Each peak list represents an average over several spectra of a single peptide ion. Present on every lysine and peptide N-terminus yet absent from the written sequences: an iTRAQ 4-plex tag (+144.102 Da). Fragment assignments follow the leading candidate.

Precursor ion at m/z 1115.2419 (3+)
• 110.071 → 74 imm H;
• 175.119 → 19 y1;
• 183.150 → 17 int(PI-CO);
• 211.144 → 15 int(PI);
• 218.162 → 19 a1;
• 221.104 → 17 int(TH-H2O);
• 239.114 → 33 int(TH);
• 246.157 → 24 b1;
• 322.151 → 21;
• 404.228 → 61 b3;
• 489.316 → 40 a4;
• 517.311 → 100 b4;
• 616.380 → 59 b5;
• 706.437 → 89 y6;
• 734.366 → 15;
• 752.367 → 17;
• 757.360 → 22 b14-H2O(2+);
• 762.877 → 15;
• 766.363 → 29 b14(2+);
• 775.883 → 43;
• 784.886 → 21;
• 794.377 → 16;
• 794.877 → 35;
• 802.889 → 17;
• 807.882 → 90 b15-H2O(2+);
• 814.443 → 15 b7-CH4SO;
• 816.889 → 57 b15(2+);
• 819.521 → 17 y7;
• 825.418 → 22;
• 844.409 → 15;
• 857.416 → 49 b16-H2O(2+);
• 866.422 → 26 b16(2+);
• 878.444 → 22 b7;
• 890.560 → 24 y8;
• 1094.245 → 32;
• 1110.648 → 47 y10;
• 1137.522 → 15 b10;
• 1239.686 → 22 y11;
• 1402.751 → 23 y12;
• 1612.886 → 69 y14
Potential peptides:
* TTGIVM[Oxidation]DSGDGVTHTVPIYEGYALPHAILR 0.99
Modified residues: oxidation on M6 | Theoretical neutral mass: 3342.7040 Da | Cleavages seen: 16 of 29 | Residues the ladder does not order: T2-G3, M6-D7, S8-D10, G11-H14, P17-I18, G21-Y22, P25-L29

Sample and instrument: Source organism: Plasmodium falciparum. Fragment ions were generated by HCD.